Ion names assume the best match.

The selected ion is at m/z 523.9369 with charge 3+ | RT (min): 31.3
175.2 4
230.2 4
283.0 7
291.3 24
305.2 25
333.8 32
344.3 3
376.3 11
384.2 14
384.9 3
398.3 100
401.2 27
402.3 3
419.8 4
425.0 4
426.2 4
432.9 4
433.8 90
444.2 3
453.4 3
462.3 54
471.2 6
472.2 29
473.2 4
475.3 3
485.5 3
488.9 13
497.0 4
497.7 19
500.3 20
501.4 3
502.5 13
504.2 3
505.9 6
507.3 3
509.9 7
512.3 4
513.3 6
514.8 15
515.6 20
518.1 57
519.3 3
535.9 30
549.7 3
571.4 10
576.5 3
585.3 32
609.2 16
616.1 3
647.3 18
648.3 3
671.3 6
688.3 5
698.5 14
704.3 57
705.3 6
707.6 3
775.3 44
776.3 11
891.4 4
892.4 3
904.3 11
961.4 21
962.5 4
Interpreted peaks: 175.2 is y1; 305.2 is b3(2+); 333.8 is b4(2+); 384.2 is y3-NH3; 398.3 is b5(2+); 401.2 is y3; 402.3 is y3 13C; 433.8 is b6(2+); 462.3 is b7(2+); 472.2 is b2; 473.2 is b2 13C; 500.3 is y4; 501.4 is y4 13C; 518.1 is precursor-H2O(3+); 535.9 is b8(2+); 549.7 is y10(2+); 585.3 is b9(2+); 609.2 is b3; 647.3 is y5; 698.5 is b11(2+); 704.3 is y6; 705.3 is y6 13C; 775.3 is y7; 776.3 is y7 13C; 904.3 is y8; 961.4 is y9; 962.5 is y9 13C
Peptide: (+229.16)-NQHGEAGFVPER (prob. 99%)
PTMs: a TMT 6/10/11-plex tag on the N-terminus
Molecular formula: C65[13C]4H105N20[15N]O21
Cleavages seen: 9 of 11
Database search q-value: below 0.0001
Protein: F-BAR and double SH3 domains protein 1 (Fchsd1, Q6PFY1)
Location: 509-520
Order not fixed by the main ion series: N1-Q2, P10-E11

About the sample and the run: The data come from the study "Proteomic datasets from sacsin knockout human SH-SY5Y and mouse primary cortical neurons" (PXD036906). Biological source: Mus musculus. Digestion was done with trypsin. Fragmentation mode: CID. Fragment m/z values are accurate only to about 0.5.